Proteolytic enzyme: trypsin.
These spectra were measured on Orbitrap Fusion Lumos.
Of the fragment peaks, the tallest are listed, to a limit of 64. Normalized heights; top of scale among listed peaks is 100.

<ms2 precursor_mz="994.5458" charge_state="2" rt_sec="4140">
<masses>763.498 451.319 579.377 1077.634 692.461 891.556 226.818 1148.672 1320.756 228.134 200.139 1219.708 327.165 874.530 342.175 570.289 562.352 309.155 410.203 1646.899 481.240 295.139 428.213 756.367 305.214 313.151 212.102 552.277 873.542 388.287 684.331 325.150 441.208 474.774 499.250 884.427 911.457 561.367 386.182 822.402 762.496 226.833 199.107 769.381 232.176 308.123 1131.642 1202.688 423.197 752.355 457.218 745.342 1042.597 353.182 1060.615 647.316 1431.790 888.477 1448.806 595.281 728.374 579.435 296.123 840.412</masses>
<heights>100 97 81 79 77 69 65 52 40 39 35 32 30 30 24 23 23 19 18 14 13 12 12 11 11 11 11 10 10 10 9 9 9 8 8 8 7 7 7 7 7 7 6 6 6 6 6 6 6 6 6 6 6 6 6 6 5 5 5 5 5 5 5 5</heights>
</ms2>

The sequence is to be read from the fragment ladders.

Converting the precursor at m/z 994.5458 (2+) to neutral mass gives 1987.077 Da.

The y-ion series, read from the C-terminus, with a start of 19.018 (water plus a proton):
y1 451.319: +432.301 = K(+304.21)
y2 579.377: +128.058 = Q
y3 692.461: +113.084 = L/I
y4 763.498: +71.037 = A
y5 891.556: +128.058 = Q
y6 1077.634: +186.078 = W
y7 1148.672: +71.038 = A
y8 1219.708: +71.036 = A
y9 1320.756: +101.048 = T
y10 1448.806: +128.050 = Q
Subtract the last y ion from the whole peptide (MH+): 539.28 = an unassigned stretch

b ladder as read from the N-terminus, with a proton (1.007) as the base:
b2 228.134: +227.127 = a gap that fits A + R, or L/I + N, or Q + V (order open)
b3 342.175: +114.041 = N
b? 769.381: +427.206 = an unassigned stretch
b? 840.412: +71.031 = A
b? 911.457: +71.045 = A

Across the two ladders, b 342.175 to the complement of y 1448.806: 198.11 = a gap that fits P + T (order open)

These singly charged ions give only part of the sequence: [gap 227.127]N[gap 198.11]QTAAWQALQK[TMTpro]. L is written for L/I.

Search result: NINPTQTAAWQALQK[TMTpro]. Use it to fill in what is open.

227.127: NI, 227.127 by calculation
198.11: PT, 198.100 by calculation
The whole peptide comes to 1987.081 Da, against 1987.077 measured.

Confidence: 99%
Ions assigned: y1 451.32, y2 579.38, y3 692.46, y4 763.50, y5 891.56, y6 1077.63, y7 1148.67, y8 1219.71, y9 1320.76, y10 1448.81, b2 228.13, b3 342.18, b7 769.38, b8 840.41, b9 911.46, y2-H2O 561.37, y2-NH3 562.35, y5-NH3 874.53, y6-NH3 1060.62, y7-NH3 1131.64, y8-NH3 1202.69, y10-NH3 1431.79, b3-NH3 325.15, b7-NH3 752.36, b8-H2O 822.40, a2 200.14, int(PT) 199.11, int(NP) 212.10, int(NPT-H2O) 295.14, int(PTQ-H2O) 309.16, int(NPT) 313.15, int(PTQ) 327.17, int(AWQ) 386.18, int(PTQT) 428.21, int(NPTQ) 441.21, int(AAWQ) 457.22, int(PTQTA) 499.25, int(PTQTAA) 570.29, cleaved tag 305.21